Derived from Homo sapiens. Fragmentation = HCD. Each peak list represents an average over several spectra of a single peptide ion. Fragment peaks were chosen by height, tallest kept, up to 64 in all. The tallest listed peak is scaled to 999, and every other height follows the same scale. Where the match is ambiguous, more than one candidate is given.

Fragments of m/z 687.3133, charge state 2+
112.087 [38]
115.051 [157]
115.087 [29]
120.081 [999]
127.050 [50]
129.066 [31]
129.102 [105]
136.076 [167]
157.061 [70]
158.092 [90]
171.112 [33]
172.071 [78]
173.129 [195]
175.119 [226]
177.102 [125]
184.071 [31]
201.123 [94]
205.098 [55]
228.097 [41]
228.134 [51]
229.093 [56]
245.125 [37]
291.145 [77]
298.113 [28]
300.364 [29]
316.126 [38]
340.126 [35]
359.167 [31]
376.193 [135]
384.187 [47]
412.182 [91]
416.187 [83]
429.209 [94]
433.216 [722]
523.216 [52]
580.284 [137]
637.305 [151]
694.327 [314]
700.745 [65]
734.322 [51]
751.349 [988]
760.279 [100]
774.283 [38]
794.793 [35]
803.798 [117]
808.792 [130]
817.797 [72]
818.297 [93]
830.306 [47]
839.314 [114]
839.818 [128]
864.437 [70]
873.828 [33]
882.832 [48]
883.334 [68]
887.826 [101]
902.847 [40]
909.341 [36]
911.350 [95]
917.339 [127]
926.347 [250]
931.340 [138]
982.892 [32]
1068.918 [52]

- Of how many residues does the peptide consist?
  It has 11 residues.

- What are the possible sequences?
  1. AEERHGNFEER (prob. 99%)

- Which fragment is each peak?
  R-NH3 immonium = 112.087; F immonium = 120.081; y1-NH3 = 158.092; internal-GN = 172.071; y1 = 175.119; y3-NH3 = 416.187; y3 = 433.216; y4 = 580.284; y5 = 694.327; y6-NH3 = 734.322; y6 = 751.349

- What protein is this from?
  Liprin-alpha-3 (PPFIA3, O75145), residues 388 to 398.

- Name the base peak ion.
  m/z 120.081 represents F immonium, namely the immonium ion of phenylalanine.